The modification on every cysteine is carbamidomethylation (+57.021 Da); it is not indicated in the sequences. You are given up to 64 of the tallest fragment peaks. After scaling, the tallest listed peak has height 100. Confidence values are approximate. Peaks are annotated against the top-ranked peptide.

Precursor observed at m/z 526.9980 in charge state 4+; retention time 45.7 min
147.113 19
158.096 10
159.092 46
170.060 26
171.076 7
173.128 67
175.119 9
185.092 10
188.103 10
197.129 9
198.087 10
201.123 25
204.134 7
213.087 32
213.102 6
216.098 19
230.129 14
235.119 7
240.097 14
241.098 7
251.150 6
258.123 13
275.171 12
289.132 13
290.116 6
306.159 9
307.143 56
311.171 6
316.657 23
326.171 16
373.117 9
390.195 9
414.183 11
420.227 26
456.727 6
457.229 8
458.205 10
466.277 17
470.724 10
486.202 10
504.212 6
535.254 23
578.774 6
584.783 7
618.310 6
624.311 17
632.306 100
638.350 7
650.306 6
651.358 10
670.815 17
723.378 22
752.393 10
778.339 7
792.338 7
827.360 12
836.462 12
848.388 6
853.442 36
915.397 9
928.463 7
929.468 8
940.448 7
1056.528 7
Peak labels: 147.113 y(1)+ +K; 307.143 y(2)+ +C; 420.227 y(3)+ +I; 535.254 y(4)+ +D; 632.306 y(5)+ +P; 316.657 y(5)++; 792.338 y(6)+ +C; 258.123 b(2)+ +WA; 1056.528 b(9)+; 289.132 y(2)-H2O+; 290.116 y(2)-NH3+; 827.360 b(7)-NH3+; 414.183 b(7)-NH3++; 940.448 b(8)-NH3+; 470.724 b(8)-NH3++; 584.783 b(10)-NH3++; 230.129 a(2)+; 326.171 int PDI; 373.117 int CPD; 486.202 int CPDI; 159.092 imm W
Suggested sequence: WATNPHHLVEQCPDICK
Est. probability: 0.99
Mods: only the fixed ones; Chemical formula: C91H137N27O27S2; Monoisotopic mass: 2103.9619 Da; Precursor error: +0.5 ppm; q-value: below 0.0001; Source protein: Synaptophysin like 1 (SYPL1, E6ZFJ4); Protein positions: 165-181; Order not fixed by the main ion series: W1-A2, T3-V9, E10-Q11

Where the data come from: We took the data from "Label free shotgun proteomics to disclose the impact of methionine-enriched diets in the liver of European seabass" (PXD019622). Derived from Dicentrarchus labrax. Sample conditions: material: liver; time: 85 days of feeding. enzyme=trypsin. These spectra were measured on Q Exactive.